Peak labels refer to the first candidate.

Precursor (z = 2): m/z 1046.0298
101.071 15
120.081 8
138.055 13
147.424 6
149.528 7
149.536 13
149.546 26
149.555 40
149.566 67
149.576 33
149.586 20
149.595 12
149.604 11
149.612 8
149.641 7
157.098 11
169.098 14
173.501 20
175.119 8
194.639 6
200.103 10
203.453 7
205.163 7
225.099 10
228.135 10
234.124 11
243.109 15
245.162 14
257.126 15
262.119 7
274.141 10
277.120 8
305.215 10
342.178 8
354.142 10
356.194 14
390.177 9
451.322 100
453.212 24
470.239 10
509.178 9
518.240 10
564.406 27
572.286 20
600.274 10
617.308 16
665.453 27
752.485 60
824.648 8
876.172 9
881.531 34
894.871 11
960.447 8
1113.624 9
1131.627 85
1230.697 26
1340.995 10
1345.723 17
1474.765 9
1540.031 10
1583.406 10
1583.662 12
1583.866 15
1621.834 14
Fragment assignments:
immonium Q: 101.07
immonium F: 120.08
b2: 157.10
int AQ: 200.10
b3: 228.14
int NF-CO: 234.12
int QN: 243.11
int GAQ: 257.13
int NF: 262.12
int FE: 277.12
cleaved tag: 305.22
b4: 356.19
int QNF: 390.18
y1: 451.32
b5-NH3: 453.21
b5: 470.24
y2: 564.41
b6-NH3: 600.27
b6: 617.31
y3: 665.45
y4: 752.49
y5: 881.53
b9: 960.45
y7-H2O: 1113.62
y7: 1131.63
y8: 1230.70
y9: 1345.72
y10: 1474.77
y11: 1621.83
Call: VGAQNFEDVSYESTLK(tmtpro) (0.99)
Chemical formula: C86[13C]7H144N20[15N]2O32
Theoretical neutral mass: 2090.0493 Da
Precursor error: -2.0 ppm
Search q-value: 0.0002
Taxon: Mus musculus
Neutral mass: 2090.045 Da
Stretches of unproven order: V1-G2, S10-Y11

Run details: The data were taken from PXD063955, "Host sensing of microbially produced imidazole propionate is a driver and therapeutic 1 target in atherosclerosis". This one is from Mus musculus. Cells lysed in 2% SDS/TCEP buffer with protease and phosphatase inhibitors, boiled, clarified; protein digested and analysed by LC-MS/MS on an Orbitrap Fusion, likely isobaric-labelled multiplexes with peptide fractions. enzyme=trypsin. MS/MS on Orbitrap Fusion, fragmentation by HCD.